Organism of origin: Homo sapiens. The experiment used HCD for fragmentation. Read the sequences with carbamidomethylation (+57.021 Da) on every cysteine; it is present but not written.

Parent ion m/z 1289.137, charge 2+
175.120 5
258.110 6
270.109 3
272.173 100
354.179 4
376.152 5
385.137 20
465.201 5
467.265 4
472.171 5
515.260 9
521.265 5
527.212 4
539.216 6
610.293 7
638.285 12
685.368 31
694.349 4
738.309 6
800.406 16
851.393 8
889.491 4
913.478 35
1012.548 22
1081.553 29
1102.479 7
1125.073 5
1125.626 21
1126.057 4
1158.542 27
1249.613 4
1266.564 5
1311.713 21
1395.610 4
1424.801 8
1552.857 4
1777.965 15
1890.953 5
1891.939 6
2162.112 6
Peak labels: y1 at 175.120; y2 at 272.173; y4 at 515.260; y6 at 685.368; y8 at 913.478; y9 at 1012.548; y10 at 1125.626; y11 at 1311.713; y12 at 1424.801; y13 at 1552.857; y15 at 1777.965; y15++ at 889.491; y19 at 2162.112; y19++ at 1081.553; y20++ at 1125.073; b3 at 258.110; b13 at 1266.564; int. PGD at 270.109; int. PQQ at 354.179; int. PGDD at 385.137; int. PQQL at 467.265
Best match: AGEASPGDDPQQLWLVLDGIQDPR [almost certain]
Mods: none
Theoretical neutral mass: 2576.2507 Da
Matched intensity: 72%
Taxon: Homo sapiens